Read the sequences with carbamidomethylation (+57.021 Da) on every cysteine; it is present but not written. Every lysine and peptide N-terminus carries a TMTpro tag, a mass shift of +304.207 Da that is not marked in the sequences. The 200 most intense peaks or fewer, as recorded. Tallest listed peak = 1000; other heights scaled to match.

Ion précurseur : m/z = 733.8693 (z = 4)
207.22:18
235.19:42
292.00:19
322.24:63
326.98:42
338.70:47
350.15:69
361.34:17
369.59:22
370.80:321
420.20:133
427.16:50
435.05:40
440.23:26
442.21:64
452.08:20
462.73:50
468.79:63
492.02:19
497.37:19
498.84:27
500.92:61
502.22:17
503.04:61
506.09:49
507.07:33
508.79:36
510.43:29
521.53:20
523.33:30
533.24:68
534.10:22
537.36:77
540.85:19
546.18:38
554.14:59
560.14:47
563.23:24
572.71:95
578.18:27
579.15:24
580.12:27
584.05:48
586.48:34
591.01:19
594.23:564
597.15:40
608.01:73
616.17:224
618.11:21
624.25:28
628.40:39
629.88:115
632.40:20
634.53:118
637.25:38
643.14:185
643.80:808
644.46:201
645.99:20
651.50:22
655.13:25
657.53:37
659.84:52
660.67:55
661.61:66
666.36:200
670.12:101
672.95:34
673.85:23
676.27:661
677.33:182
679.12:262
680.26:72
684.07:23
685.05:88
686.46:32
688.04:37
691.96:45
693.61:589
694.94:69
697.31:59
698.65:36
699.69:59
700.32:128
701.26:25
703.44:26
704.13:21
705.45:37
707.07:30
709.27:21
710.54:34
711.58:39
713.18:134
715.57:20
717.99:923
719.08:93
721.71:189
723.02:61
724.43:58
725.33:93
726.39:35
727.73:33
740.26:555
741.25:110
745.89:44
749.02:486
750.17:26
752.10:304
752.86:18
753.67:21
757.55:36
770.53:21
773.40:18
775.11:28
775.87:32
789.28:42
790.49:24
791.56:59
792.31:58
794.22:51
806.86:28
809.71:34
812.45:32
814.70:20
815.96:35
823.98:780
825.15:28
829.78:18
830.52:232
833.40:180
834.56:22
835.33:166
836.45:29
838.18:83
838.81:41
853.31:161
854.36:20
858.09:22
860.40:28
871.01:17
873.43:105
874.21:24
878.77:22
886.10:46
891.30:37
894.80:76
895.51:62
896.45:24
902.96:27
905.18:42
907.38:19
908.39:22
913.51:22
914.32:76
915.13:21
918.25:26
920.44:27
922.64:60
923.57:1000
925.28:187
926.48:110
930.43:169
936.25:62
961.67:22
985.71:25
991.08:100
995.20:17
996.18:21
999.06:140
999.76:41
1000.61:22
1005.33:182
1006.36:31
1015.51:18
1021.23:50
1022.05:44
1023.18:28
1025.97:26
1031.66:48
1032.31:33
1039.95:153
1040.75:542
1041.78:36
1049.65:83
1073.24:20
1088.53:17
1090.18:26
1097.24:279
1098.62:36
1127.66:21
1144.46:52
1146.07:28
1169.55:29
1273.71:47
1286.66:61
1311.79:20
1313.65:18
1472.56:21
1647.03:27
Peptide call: DSGDGVTHNVPIYEGYALPHAIM(ox)R [98%]
Error: -1.0 ppm | Intensity explained: 47% | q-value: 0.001 | Specificity: one end was not made by the enzyme | Order not fixed by the main ion series: S2-D4, G5-V6, P11-I12, I22-R24
What each peak is: 435.05 [y3], 506.09 [y4], 643.14 [y5], 740.26 [y6], 370.80 [y6^2], 853.31 [y7], 1144.46 [y10], 572.71 [y10^2], 823.98 [y14^2], 873.43 [y15^2], 930.43 [y16^2], 999.06 [y17^2], 666.36 [y17^3], 1049.65 [y18^2], 700.32 [y18^3], 752.10 [y20^3], 420.20 [b1], 679.12 [b4], 936.25 [b7], 594.23 [b9^2], 643.80 [b10^2], 749.02 [b12^2], 830.52 [b13^2], 923.57 [b15^2], 1005.33 [b16^2], 1040.75 [b17^2], 1097.24 [b18^2], 833.40 [b21^3], 835.33 [b6 or y7-H2O], 680.26 [b4+i], 741.25 [y6+i], 854.36 [y7+i]

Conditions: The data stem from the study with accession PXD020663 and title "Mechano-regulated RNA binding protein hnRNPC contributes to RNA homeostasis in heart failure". This one is from Homo sapiens. The study asks how extracellular matrix remodelling in heart failure changes the RNA-binding protein hnRNPC, its localisation to the sarcomeric Z-disk, and alternative splicing. The proteomics part uses hnRNPC immunoprecipitation and TMT-labelled quantitative proteomics. Protein digestion was performed with trypsin. The spectra come from Orbitrap Fusion Lumos, and fragmentation was by CID. Fragment tolerance: 0.5 m/z.